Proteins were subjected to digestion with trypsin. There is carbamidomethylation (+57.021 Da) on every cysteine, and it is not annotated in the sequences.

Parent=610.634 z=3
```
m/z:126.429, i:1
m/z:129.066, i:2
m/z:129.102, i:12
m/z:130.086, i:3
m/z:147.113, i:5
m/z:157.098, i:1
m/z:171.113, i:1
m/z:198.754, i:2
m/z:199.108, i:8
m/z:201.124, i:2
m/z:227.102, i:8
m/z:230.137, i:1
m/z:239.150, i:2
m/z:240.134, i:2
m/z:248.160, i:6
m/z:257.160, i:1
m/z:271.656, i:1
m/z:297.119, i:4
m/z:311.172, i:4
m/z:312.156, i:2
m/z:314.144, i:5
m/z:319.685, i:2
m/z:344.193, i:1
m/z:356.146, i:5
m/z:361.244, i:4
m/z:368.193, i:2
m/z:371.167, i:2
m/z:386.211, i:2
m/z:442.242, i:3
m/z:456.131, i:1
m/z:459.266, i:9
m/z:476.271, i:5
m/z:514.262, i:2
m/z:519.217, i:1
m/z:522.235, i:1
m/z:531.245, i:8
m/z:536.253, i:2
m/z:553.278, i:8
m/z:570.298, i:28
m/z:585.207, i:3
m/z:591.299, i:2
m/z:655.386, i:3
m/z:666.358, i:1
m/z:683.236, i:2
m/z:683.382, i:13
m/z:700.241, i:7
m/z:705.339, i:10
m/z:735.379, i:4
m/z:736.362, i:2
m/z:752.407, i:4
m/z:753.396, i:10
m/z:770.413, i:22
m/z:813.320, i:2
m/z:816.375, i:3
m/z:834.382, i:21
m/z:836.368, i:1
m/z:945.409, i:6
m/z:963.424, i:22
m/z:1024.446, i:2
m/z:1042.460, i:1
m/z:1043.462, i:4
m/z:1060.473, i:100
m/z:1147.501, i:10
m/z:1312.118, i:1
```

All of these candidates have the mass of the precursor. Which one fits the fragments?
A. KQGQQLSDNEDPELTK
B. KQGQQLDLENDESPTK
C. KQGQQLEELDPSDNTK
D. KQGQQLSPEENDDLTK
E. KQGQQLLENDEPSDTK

D; KQGQQLSPEENDDLTK. Matched b and y ions by option: 10 for A, 7 for B, 7 for C, 15 for D and 7 for E.

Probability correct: 99%
Annotation: 1060.473 [y9] | 570.298 [b5] | 770.413 [b7] | 963.424 [y8] | 834.382 [y7] | 683.382 [b6] | 129.102 [y1-H2O] | 705.339 [y6] | 1147.501 [y10] | 199.108 [internal PE-CO] | 227.102 [internal PE] | 700.241 [internal PEENDD] | 248.160 [y2] | 945.409 [y8-H2O] | 476.271 [y4] | 314.144 [internal QGQ] | 147.113 [y1] | 356.146 [internal PEE] | 752.407 [b7-H2O] | 361.244 [y3] | 816.375 [y7-H2O] | 655.386 [a6] | 130.086 [y1-NH3] | 442.242 [b4] | 201.124 [internal LS] | 240.134 [b2-NH3] | 239.150 [b2-H2O] | 591.299 [y5] | 1042.460 [y9-H2O] | 257.160 [b2] | 666.358 [b6-NH3]